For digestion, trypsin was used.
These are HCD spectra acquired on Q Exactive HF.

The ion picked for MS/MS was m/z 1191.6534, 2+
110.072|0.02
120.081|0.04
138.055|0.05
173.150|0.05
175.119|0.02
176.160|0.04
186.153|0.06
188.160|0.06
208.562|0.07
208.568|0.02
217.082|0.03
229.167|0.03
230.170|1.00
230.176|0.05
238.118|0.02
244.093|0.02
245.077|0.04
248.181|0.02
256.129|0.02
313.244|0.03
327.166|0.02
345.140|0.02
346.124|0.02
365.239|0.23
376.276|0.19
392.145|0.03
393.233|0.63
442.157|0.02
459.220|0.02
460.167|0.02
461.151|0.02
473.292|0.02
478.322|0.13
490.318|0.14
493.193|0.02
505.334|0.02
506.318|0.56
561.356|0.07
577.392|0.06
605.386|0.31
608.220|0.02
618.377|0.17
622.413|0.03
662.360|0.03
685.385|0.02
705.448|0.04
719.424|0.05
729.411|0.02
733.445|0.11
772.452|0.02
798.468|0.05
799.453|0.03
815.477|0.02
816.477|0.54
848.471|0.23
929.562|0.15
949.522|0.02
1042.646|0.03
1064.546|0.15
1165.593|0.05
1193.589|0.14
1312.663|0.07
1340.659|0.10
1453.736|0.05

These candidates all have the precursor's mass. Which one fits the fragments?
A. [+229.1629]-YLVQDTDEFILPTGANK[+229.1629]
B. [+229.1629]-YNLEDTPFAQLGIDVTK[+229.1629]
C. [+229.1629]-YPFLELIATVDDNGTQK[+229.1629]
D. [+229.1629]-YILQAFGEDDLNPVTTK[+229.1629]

Candidate A. How many b and y ions does each candidate match? 18 for A, 2 for B, 3 for C and 3 for D.

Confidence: very high, 99%
Peak assignments: 120.081: F immonium, 217.082: internal DT, 230.170: whole tag, 238.118: internal PTG-18, 244.093: internal QD, 245.077: internal DE, 256.129: internal PTG, 327.166: internal PTGA, 345.140: internal QDT, 346.124: internal TDE, 365.239: a1, 376.276: y1, 392.145: internal DEF, 393.233: b1, 460.167: internal QDTD, 461.151: internal DTDE, 473.292: y2-17, 478.322: a2, 490.318: y2, 493.193: internal TDEF, 506.318: b2, 561.356: y3, 577.392: a3, 605.386: b3, 618.377: y4, 705.448: a4, 719.424: y5, 733.445: b4, 798.468: y6-18, 799.453: y6-17, 816.477: y6, 848.471: b5, 929.562: y7, 949.522: b6, 1042.646: y8, 1064.546: b7, 1165.593: a8, 1193.589: b8, 1312.663: a9, 1340.659: b9, 1453.736: b10